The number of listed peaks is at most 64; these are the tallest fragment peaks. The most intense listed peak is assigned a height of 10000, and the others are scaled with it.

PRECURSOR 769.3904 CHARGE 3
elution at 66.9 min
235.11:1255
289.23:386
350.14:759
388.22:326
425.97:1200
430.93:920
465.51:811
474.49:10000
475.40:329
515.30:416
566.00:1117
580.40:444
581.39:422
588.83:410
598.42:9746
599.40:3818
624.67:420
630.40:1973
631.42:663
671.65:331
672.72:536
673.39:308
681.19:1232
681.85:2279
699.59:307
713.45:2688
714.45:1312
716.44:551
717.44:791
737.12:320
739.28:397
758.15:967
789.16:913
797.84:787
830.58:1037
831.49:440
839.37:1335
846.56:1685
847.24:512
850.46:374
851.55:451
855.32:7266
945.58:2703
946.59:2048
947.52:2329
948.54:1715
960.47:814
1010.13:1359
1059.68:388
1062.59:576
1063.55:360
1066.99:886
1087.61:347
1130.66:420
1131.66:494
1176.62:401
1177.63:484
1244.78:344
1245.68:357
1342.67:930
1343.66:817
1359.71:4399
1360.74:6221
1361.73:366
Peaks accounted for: 289.23 [y2] | 388.22 [y3] | 425.97 [y7^2] | 474.49 [y8^2] | 515.30 [b3] | 566.00 [b9^2] | 588.83 [y10^2] | 598.42 [y5] | 599.40 [y5 iso1] | 630.40 [b4] | 631.42 [b4 iso1] | 681.19 [y12^2] | 713.45 [y6] | 714.45 [y6 iso1] | 717.44 [b5] | 830.58 [b6] | 831.49 [b6 iso1] | 839.37 [y15^2] | 850.46 [y7] | 855.32 [b14^2] | 945.58 [b7] | 946.59 [b7 iso1] | 947.52 [y8] | 948.54 [y8 iso1] | 1059.68 [b8] | 1062.59 [y9] | 1063.55 [y9 iso1] | 1066.99 [b18^2] | 1130.66 [b9] | 1176.62 [y10] | 1244.78 [b10] | 1342.67 [b11-NH3] | 1343.66 [b11-NH3 iso1] | 1359.71 [b11]
Peptide call: [TMT6plex]-TLADSLDNANDPHDPIVNR (confidence 99%)
PTMs: a TMT 6/10/11-plex tag on the N-terminus | Calculated mass: 2305.1501 Da | Precursor error: -0.3 ppm | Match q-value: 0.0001 | Species: Homo sapiens | Observed mass: 2305.149 Da | Residues the ladder does not order: T1-A3, P15-I16

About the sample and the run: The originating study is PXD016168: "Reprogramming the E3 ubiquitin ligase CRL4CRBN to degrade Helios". organism=Homo sapiens. Digestion enzyme: trypsin. MS/MS on Orbitrap Fusion Lumos, fragmentation by CID. Fragment m/z values are accurate only to about 0.5.